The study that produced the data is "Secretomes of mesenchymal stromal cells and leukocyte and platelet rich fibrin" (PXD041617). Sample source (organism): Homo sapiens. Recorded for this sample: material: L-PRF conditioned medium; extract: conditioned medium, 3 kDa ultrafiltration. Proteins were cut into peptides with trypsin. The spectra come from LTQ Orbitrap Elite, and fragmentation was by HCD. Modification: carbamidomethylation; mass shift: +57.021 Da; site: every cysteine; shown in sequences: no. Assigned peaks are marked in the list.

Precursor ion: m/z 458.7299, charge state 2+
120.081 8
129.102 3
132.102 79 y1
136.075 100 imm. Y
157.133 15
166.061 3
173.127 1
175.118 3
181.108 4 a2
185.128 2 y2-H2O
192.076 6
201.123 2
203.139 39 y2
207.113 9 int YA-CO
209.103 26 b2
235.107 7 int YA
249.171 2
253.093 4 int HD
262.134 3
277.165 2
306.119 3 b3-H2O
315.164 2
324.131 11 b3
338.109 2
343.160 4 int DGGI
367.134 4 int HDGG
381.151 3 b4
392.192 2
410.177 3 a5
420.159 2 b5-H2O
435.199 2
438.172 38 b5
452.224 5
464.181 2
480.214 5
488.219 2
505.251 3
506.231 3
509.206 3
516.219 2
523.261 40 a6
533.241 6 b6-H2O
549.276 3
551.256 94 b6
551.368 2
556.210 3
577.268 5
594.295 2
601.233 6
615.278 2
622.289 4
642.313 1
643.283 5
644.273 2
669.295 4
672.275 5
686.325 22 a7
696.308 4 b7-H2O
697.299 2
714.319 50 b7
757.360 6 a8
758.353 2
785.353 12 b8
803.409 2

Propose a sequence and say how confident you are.
AHDGGIYAI
P(correct): 99%

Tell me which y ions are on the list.
y1 and y2.

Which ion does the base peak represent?
At m/z 136.075 the ion is imm. Y, which denotes the immonium ion of tyrosine.

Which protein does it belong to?
WD repeat-containing protein 1 (WDR1, O75083), residues 232 to 240.